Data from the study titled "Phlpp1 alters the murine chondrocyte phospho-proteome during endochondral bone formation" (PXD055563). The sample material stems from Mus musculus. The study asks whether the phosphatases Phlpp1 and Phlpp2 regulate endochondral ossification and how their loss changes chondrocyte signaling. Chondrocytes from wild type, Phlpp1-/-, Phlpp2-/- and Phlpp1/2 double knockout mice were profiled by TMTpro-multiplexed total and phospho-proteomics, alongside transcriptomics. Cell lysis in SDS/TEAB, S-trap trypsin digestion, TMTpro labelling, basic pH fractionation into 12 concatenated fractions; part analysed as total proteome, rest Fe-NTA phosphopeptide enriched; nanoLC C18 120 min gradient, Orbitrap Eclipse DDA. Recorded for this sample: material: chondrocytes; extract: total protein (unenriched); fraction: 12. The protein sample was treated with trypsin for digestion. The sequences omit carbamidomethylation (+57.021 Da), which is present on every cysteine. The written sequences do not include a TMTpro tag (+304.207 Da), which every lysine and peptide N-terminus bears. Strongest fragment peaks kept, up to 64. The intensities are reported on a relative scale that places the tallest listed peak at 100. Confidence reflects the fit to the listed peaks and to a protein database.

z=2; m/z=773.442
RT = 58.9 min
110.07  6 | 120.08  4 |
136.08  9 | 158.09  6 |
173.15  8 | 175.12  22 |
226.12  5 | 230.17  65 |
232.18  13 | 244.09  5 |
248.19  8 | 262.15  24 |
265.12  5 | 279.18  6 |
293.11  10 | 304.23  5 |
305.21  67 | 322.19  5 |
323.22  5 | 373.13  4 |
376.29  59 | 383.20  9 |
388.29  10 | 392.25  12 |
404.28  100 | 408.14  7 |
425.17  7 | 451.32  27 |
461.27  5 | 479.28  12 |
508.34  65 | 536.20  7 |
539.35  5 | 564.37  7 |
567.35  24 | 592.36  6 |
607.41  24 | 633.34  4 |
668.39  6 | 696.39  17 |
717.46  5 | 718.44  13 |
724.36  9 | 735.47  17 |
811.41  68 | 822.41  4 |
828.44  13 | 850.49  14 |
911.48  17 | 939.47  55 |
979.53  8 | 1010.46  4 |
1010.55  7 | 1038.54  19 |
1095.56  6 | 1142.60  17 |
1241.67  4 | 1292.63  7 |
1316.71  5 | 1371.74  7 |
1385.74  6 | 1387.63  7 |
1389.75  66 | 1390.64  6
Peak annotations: {"451.32": "y1", "508.34": "y2", "607.41": "y3", "735.47": "y4", "850.49": "y5", "979.53": "y6", "1142.60": "y7", "404.28": "b1", "567.35": "b2", "696.39": "b3", "811.41": "b4", "939.47": "b5", "1038.54": "b6", "1095.56": "b7", "717.46": "y4-H2O", "718.44": "y4-NH3", "376.29": "a1", "539.35": "a2", "668.39": "a3", "911.48": "a5", "1010.55": "a6", "244.09": "int. DQ", "265.12": "int. YE-CO", "293.11": "int. YE", "373.13": "int. EDQ", "408.14": "int. YED", "536.20": "int. YEDQ", "136.08": "imm(Y)", "305.21": "intact tag"}
Match: VYEDQVGK
Conf.: 99%
Share of listed intensity explained: 64%
Bonds covered: 7 of 7
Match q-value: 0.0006
Source protein: ER membrane protein complex subunit 1 (Emc1, Q8C7X2)
Position in protein: 23-30
Organism: Mus musculus
Observed mass: 1544.869 Da
Peptide ends: one end was not made by the enzyme
Order taken from the database: none